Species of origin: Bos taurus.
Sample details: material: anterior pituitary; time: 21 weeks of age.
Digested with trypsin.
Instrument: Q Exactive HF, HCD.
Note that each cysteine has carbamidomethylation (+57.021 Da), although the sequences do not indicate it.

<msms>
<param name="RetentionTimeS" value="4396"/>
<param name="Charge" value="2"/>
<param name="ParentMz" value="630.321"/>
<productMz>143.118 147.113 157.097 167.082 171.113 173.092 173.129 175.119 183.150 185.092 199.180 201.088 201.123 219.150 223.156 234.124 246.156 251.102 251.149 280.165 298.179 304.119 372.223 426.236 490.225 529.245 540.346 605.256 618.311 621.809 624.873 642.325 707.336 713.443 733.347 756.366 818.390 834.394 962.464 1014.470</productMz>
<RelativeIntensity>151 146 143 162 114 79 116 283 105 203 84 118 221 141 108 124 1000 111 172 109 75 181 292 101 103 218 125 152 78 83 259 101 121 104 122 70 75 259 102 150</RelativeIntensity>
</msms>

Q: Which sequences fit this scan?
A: PSLQTKDEDAR
Reliability: 90%

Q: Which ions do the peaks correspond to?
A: 157.097 = a2, 167.082 = b2-H2O, 173.129 = int SL-CO, 175.119 = y1, 185.092 = b2, 201.123 = int SL, 246.156 = y2, 280.165 = b3-H2O, 298.179 = b3, 426.236 = b4, 490.225 = y4, 605.256 = y5, 621.809 = p-NH3++, 733.347 = y6, 834.394 = y7, 962.464 = y8, 1014.470 = b9

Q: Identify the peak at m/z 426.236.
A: The ion at m/z 426.236 is b4, corresponding to the first 4 residues (PSLQ), charge 1+.

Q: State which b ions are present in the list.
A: b2, b3, b4 and b9.

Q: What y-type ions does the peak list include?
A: y1, y2, y4, y5, y6, y7 and y8.